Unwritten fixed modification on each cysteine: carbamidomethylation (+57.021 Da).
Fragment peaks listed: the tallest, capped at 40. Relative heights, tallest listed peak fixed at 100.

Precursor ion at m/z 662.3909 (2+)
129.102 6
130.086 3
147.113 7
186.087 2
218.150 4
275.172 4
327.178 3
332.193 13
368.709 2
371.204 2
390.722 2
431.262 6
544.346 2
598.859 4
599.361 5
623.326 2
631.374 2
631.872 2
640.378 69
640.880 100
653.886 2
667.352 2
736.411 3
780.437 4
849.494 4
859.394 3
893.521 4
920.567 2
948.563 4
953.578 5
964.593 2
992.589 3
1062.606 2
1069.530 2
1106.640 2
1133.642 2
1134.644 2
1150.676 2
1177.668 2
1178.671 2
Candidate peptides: {"(+26.02)-TSRPAQLLVGGAK": 0.85, "anything else": 0.15}
Mods: an acetaldehyde adduct on the N-terminus
Mass error: +0.2 ppm
Backbone bonds with an ion: 9 of 12
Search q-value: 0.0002
Order not shown by the fragments: S2-R3, P4-Q6
Marked peaks: 147.11 = y1, 218.15 = y2, 275.17 = y3, 332.19 = y4, 431.26 = y5, 544.35 = y6, 953.58 = y10, 598.86 = y12^2+, 371.20 = b3, 667.35 = b6, 780.44 = b7, 390.72 = b7^2+, 893.52 = b8, 992.59 = b9, 1106.64 = b11, 1177.67 = b12, 129.10 = y1-H2O, 130.09 = y1-NH3, 964.59 = a9, 186.09 = int(GGA), 599.36 = y12^2+ M+1, 1178.67 = b12 M+1

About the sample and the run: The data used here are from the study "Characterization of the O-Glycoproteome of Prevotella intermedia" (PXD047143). Organism of origin: Prevotella intermedia ATCC 25611 = DSM 20706. Recorded for this sample: strain: ATCC 25611. Proteins were cut into peptides with trypsin. Spectra from Orbitrap Fusion Lumos.